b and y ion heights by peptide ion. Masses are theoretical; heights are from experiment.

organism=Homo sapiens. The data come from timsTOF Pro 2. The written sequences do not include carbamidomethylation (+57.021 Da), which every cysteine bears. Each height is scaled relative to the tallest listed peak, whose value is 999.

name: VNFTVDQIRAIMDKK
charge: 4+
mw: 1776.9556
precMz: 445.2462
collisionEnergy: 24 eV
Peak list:
275.208 428 [y2]
487.794 781 [y8²⁺]
521.275 646 [y4]
551.824 999 [y9²⁺]
609.337 881 [y10²⁺]
634.359 462 [y5]
658.871 789 [y11²⁺]
1073.574 890 [b9]
END

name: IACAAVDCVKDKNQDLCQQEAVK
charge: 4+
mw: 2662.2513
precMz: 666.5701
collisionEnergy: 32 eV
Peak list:
345.159 467 [b3]
487.233 497 [b5]
545.763 603 [y9²⁺]
574.320 372 [y5]
586.302 828 [b6]
666.326 703 [b12²⁺]
666.814 999 [y11²⁺]
702.378 662 [y6]
730.862 479 [y12²⁺]
788.375 491 [y13²⁺]
852.423 343 [y14²⁺]
862.409 473 [y7]
975.493 319 [y8]
981.972 680 [y16²⁺]
1039.486 674 [y17²⁺]
1089.020 384 [y18²⁺]
1090.520 603 [y9]
1124.538 284 [y19²⁺]
1160.057 573 [y20²⁺]
1218.578 154 [y10]
END

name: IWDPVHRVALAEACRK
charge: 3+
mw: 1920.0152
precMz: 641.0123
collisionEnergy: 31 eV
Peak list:
300.171 415 [b2]
415.198 259 [b3]
452.743 202 [b7²⁺]
502.277 296 [b8²⁺]
512.250 151 [b4]
534.282 168 [y4]
537.796 241 [b9²⁺]
587.330 145 [y10²⁺]
594.338 214 [b10²⁺]
629.856 357 [b11²⁺]
655.859 217 [y11²⁺]
663.324 239 [y5]
694.378 186 [b12²⁺]
705.393 192 [y12²⁺]
729.896 174 [b13²⁺]
734.361 259 [y6]
748.378 202 [b6]
753.920 735 [y13²⁺]
811.433 999 [y14²⁺]
847.445 161 [y7]
904.473 936 [y15²⁺]
904.479 180 [b7]
918.483 157 [y8]
1074.584 196 [b9]
END

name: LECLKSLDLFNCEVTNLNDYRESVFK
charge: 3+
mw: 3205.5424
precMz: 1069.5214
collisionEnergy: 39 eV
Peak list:
516.249 860 [b4]
731.376 647 [b6]
844.460 416 [b7]
928.489 870 [y7]
959.487 721 [b8]
1072.571 102 [b9]
1124.539 925 [y18²⁺]
1140.038 749 [b19²⁺]
1182.052 999 [y19²⁺]
1238.594 925 [y20²⁺]
1282.110 546 [y21²⁺]
END

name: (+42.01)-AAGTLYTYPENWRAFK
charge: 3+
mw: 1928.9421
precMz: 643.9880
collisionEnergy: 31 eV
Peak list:
242.114 405 [b3]
343.161 888 [b4]
456.245 477 [b5]
521.319 464 [y4]
524.272 751 [y8²⁺]
605.804 692 [y9²⁺]
619.309 189 [b6]
656.328 966 [y10²⁺]
707.399 307 [y5]
720.356 575 [b7]
737.859 973 [y11²⁺]
794.401 934 [y12²⁺]
821.442 353 [y6]
844.925 568 [y13²⁺]
873.436 999 [y14²⁺]
892.426 673 [b15²⁺]
908.954 790 [y15²⁺]
950.484 692 [y7]
1047.537 646 [y8]
1210.600 385 [y9]
1311.648 268 [y10]
END

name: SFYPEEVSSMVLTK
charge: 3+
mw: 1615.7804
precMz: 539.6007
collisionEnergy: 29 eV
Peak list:
235.108 334 [b2]
248.160 428 [y2]
361.245 428 [y3]
383.212 649 [y7²⁺]
398.171 373 [b3]
460.313 229 [y4]
495.224 225 [b4]
561.789 661 [y10²⁺]
591.353 381 [y5]
610.316 361 [y11²⁺]
624.266 443 [b5]
678.385 280 [y6]
691.847 377 [y12²⁺]
753.309 218 [b6]
765.417 999 [y7]
852.377 210 [b7]
864.486 89 [y8]
993.529 233 [y9]
1122.571 187 [y10]
END